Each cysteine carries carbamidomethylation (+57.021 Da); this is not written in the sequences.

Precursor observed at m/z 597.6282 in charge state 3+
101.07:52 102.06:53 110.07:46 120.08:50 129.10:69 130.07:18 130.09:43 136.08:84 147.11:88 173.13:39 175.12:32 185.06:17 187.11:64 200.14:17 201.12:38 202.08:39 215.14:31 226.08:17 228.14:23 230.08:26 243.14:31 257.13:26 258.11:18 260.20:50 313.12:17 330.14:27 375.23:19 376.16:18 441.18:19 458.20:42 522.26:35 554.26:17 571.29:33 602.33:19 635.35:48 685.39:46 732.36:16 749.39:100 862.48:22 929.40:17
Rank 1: SNQQLENDLNLM[+15.9949]DIK
Certainty: 0.99
Not ruled out: nothing close
Mods: oxidation on M12; Formula: C73H123N21O29S; Explained intensity: 71%; Cleavages seen: 11 of 14; Protein: Ras GTPase-activating-like protein IQGAP1 (IQGAP1, P46940); Protein's organism: Homo sapiens; Measured neutral mass: 1789.863 Da
Ion assignments:
749.39,y6
147.11,y1
129.10,y1-H2O
102.06,immonium E
101.07,immonium Q
260.20,y2
635.35,y5
685.39,y6-CH4SO
130.09,y1-NH3
458.20,b4
202.08,b2
522.26,y4
571.29,b5
215.14,int. LE-CO
243.14,int. LE
330.14,b3
257.13,int. QQ
230.08,int. ND
228.14,int. LN
862.48,y7
375.23,y3
441.18,b4-NH3
376.16,int. LM[+15.9949]D
554.26,b5-NH3
200.14,int. LN-CO
929.40,b8
313.12,b3-NH3
185.06,b2-NH3
732.36,y6-NH3

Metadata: The sample is from Homo sapiens. Conditions of this sample: material: saliva; clinical group: healthy; fraction: 2. Cleavage enzyme: trypsin. The experiment used HCD for fragmentation.